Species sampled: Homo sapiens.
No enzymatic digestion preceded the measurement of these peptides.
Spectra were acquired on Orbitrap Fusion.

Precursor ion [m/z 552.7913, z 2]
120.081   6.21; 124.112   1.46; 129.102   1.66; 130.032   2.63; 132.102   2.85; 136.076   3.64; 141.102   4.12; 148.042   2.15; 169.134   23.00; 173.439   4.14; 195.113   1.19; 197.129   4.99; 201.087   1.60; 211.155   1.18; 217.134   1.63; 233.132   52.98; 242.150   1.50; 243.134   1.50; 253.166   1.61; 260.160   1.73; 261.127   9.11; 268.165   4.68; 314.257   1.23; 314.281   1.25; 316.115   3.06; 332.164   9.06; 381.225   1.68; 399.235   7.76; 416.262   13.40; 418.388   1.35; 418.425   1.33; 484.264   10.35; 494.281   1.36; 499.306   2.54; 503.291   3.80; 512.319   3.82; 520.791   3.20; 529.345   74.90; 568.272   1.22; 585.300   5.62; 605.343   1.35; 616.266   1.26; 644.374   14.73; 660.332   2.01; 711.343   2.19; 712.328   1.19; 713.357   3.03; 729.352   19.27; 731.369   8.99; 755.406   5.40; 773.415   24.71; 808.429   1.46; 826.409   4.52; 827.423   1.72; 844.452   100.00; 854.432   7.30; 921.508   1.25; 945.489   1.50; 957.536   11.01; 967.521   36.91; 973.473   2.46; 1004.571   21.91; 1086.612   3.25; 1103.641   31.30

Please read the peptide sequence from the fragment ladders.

Precursor (2+) at m/z 552.7913: neutral mass 1103.568 Da.

y series from the C-terminal end, starting value H2O + H+ (19.018):
y1 132.102: +113.084 = L/I
y2 260.160: +128.058 = Q
y3 416.262: +156.102 = R
y4 529.345: +113.083 = L/I
y5 644.374: +115.029 = D
y6 773.415: +129.041 = E
y7 844.452: +71.037 = A
y8 957.536: +113.084 = L/I
MH+ minus the last y ion: 147.04 = M(+15.99)

The b series goes from the N-terminus, and its starting value is a proton (1.007):
b2 261.127: +260.120 = a gap that could be L/I + M(+15.99), or P + Y
b3 332.164: +71.037 = A
b? 973.473: +641.309 = an unread stretch
Delta (MH+ - H2O - last b): 113.09 = L/I

Spectrum assigned to M[+15.9949]IAEDIRQL (calc. 1103.564 Da). The ladders do not distinguish L from I.

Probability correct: 99%
Labelled peaks: 132.102: y1, 260.160: y2, 416.262: y3, 529.345: y4, 644.374: y5, 773.415: y6, 844.452: y7, 957.536: y8, 261.127: b2, 332.164: b3, 973.473: b8, 242.150: y2-H2O, 243.134: y2-NH3, 399.235: y3-NH3, 512.319: y4-NH3, 755.406: y6-H2O, 197.129: b2-CH4SO, 268.165: b3-CH4SO, 233.132: a2, 520.791: prec-CH4SO++, 201.087: int(AE), 316.115: int(AED)